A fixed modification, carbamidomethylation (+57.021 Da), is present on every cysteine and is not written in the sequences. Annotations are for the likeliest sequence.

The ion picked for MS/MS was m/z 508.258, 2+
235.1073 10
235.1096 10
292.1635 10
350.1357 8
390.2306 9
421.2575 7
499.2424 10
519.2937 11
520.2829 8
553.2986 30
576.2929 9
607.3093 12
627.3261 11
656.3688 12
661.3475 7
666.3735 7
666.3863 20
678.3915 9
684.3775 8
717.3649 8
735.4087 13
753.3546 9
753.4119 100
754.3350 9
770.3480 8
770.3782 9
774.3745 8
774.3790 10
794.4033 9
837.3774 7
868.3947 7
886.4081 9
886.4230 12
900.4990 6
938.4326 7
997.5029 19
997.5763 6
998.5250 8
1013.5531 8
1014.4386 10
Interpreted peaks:
| m/z | ion |
|---|---|
| 390.2306 | y3 +KDK |
| 553.2986 | y4 +Y |
| 666.3863 | y5 +I |
| 753.4119 | y6 +S |
| 900.4990 | y7 +F |
| 350.1357 | b3 +DFS |
| 735.4087 | y6-H2O |
| 235.1073 | a2 |
| 292.1635 | int. YK |
Possible identities: {"DFSIYKDK": "high, 99%"}
Explained intensity: 42%
Backbone bonds with an ion: 5 of 7
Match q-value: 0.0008

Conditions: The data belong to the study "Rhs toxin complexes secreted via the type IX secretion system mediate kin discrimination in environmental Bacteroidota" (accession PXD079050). The biological source of the sample is Chryseobacterium nematophagum. Sample conditions: material: culture supernatant (secreted proteins); time: overnight culture; extract: TCA precipitation. The proteins were cleaved with trypsin. Data acquired on timsTOF HT.